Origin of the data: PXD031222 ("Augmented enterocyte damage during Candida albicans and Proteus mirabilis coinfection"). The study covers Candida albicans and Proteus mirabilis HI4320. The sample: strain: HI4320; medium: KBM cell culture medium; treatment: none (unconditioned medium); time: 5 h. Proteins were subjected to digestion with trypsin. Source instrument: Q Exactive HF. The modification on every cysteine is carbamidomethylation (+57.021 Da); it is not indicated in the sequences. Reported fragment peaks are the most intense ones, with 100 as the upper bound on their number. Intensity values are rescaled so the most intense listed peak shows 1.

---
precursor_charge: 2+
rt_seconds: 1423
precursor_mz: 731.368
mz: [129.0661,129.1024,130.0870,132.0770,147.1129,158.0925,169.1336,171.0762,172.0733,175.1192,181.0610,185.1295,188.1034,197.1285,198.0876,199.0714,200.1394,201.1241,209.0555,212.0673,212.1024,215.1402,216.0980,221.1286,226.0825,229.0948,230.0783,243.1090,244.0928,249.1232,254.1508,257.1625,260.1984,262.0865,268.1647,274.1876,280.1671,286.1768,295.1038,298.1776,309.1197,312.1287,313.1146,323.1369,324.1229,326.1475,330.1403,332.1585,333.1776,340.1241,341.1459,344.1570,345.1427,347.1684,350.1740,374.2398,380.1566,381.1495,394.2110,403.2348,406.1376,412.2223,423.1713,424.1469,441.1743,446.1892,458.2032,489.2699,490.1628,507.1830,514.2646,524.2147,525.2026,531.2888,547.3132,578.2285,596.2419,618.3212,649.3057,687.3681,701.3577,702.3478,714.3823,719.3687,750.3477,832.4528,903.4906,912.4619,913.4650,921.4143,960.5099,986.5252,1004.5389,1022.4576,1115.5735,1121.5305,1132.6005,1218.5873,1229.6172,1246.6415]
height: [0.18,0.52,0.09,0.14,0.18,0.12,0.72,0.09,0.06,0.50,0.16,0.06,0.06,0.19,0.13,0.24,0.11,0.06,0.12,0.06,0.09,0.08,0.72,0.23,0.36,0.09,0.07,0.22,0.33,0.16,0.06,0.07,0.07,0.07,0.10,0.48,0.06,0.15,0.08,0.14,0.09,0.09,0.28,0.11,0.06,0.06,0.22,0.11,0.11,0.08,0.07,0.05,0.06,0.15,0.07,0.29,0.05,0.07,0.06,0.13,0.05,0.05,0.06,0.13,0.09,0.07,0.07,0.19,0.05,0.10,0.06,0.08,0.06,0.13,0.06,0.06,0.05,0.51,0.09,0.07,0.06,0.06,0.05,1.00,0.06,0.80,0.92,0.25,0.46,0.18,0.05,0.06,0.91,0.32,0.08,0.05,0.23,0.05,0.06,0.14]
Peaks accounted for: y1 +R 175.1192, y2 +V 274.1876, y3 +E 403.2348, y4 +Q 531.2888, y5 +S 618.3212, y6 +T 719.3687, y7 +L 832.4528, y8 +A 903.4906, y9 +T 1004.5389, y10 +Q 1132.6005, y11 +N 1246.6415, b2 +TN 216.0980, b3 +N 330.1403, b4 +Q 458.2032, y1-NH3 158.0925, y2-NH3 257.1625, y4-NH3 514.2646, y6-H2O 701.3577, y6-NH3 702.3478, y9-H2O 986.5252, y10-NH3 1115.5735, y11-NH3 1229.6172, b2-H2O 198.0876, b2-NH3 199.0714, b3-H2O 312.1287, b3-NH3 313.1146, b4-NH3 441.1743, a2 188.1034, AL internal 185.1295, LT-H2O internal 197.1285, LT internal 215.1402, NN internal 229.0948, NQ internal 243.1090, TAL-H2O internal 268.1647, TAL internal 286.1768, NQT-H2O internal 326.1475, NQT internal 344.1570, SQE internal 345.1427, TSQE internal 446.1892
Peptide: TNNQTALTSQEVR
Est. probability: 0.99
Elemental formula: C58H100N20O24 | Monoisotopic mass: 1460.7219 Da | Protein: Alpha-2-macroglobulin (PMI1851, B4EZT9) | Species: Proteus mirabilis | Measured neutral mass: 1460.721 Da | Order not shown by the fragments: T1-N2
Further peaks fit a co-eluting peptide: ENPVTGNTCDNIK/2 at m/z 731.34, with y1 147.1129, b2 244.0928, y2 260.1984, b3 341.1459, y3 374.2398, y4 489.2699, y6 750.3477, y8 921.4143, y9 1022.4576, y10 1121.5305, y11 1218.5873